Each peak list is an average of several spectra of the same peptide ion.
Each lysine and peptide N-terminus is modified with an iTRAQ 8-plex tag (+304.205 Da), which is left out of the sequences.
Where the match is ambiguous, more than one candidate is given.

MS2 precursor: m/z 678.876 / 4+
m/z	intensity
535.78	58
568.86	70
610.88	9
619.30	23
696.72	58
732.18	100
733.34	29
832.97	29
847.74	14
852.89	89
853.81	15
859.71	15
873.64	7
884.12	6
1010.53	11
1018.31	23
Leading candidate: KQLELAIEAVFDSWDSPR (about even)
Annotated peaks: 610.88 is b5++ | 852.89 is b10++ | 1018.31 is b13-H2O++

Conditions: Species of origin: Arabidopsis thaliana. The peptide ions were fragmented by CID. Expect fragment mass errors of up to 0.5 m/z.